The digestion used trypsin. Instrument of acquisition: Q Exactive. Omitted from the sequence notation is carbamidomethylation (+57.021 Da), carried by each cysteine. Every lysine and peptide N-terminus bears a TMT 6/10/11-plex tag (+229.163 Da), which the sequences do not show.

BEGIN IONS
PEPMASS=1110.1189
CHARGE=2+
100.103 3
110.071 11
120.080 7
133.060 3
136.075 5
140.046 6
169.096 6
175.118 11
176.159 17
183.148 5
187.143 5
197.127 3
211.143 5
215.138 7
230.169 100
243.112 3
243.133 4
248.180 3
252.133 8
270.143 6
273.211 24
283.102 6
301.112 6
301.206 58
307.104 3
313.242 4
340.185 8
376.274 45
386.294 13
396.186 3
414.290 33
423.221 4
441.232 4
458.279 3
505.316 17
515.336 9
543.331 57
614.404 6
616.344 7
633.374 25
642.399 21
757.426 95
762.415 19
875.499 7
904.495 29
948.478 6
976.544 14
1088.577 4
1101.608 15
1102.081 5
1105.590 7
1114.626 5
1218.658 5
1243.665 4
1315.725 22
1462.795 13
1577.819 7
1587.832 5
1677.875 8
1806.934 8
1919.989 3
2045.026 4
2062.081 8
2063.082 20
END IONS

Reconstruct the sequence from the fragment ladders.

With a charge of 2+, the precursor at m/z 1110.1189 amounts to 2218.223 Da as a neutral molecule.

The y series goes from the C-terminus, and its starting value is water plus a proton (19.018):
y1 376.274: +357.256 = K(+229.16)
y2 505.316: +129.042 = E
y3 633.374: +128.058 = Q
y4 762.415: +129.041 = E
y5 875.499: +113.084 = L/I
y6 976.544: +101.045 = T
y7 1105.590: +129.046 = E
y9 1315.725: +210.135 = a gap that fits L/I + P (order open)
y10 1462.795: +147.070 = F
y11 1577.819: +115.024 = D
What is left from the last y ion to MH+: 641.41 = a stretch of undetermined residues

The b ladder begins at 1.007 (a proton) and is read from the N-terminus:
b1 301.206: +300.199 = A with the terminal +229.16
b2 414.290: +113.084 = L/I
b3 543.331: +129.041 = E
b4 642.399: +99.068 = V
b5 757.426: +115.027 = D
b6 904.495: +147.069 = F
b8 1114.626: +210.131 = a gap that fits L/I + P (order open)
b9 1243.665: +129.039 = E

Together the steps give ALEVDF<gap 210.131>ETLEQEK, with each open stretch written as its mass. Each L may be isoleucine.

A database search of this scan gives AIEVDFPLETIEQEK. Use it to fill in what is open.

PL weighs 210.137, for the gap of 210.131.
Total: 2218.214 Da calculated, 2218.223 Da from the precursor.

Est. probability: 0.99
Fragment assignments:
m/z 120.080: immonium F
m/z 183.148: internal PL-CO
m/z 187.143: internal TI-CO
m/z 197.127: internal TI-H2O
m/z 211.143: internal PL
m/z 215.138: internal TI
m/z 230.169: whole tag
m/z 243.133: internal IE
m/z 273.211: a1+
m/z 301.206: b1+
m/z 340.185: internal PLE
m/z 376.274: y1+
m/z 386.294: a2+
m/z 414.290: b2+
m/z 441.232: internal PLET
m/z 505.316: y2+
m/z 515.336: a3+
m/z 543.331: b3+
m/z 614.404: a4+
m/z 616.344: y3-NH3+
m/z 633.374: y3+
m/z 642.399: b4+
m/z 757.426: b5+
m/z 762.415: y4+
m/z 875.499: y5+
m/z 904.495: b6+
m/z 976.544: y6+
m/z 1105.590: y7+
m/z 1114.626: b8+
m/z 1243.665: b9+
m/z 1315.725: y9+
m/z 1462.795: y10+
m/z 1577.819: y11+